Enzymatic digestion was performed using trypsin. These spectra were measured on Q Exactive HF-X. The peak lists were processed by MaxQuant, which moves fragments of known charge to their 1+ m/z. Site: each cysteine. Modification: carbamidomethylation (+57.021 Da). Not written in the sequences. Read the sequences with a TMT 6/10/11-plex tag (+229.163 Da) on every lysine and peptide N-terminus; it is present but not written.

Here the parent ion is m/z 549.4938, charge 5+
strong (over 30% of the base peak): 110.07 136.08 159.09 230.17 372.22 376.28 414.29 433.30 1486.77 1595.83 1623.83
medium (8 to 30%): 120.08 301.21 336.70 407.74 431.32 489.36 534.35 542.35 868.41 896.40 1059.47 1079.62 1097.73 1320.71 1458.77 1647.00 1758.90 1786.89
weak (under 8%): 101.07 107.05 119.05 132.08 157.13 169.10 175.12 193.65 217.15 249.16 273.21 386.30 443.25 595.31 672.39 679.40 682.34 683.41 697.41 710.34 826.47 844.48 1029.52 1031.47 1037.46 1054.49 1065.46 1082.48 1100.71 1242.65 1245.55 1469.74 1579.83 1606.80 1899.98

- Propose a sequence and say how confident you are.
  AIQWGEDGRPFHYLFYTGK - 0.99

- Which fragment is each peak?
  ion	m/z
Imm-Q	101.07
Imm-H	110.07
Imm-F	120.08
Imm-Y	136.08
Imm-W	159.09
y2++	217.15
tag ion	230.17
a1	273.21
b1	301.21
y1	376.28
a2	386.30
b2	414.29
y2	433.30
y3	534.35
b3	542.35
y4-H2O	679.40
y4	697.41
y5-H2O	826.47
y5	844.48
b7	1029.52
b9	1242.65
a11	1458.77
b11-NH3	1469.74
b11	1486.77
a12	1595.83
b12-NH3	1606.80
b12	1623.83
a13	1758.90
b13	1786.89
b14	1899.98

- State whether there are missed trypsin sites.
  No, none.

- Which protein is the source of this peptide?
  Small ribosomal subunit protein uS9m (MRPS9, P82933), residues 137 to 155.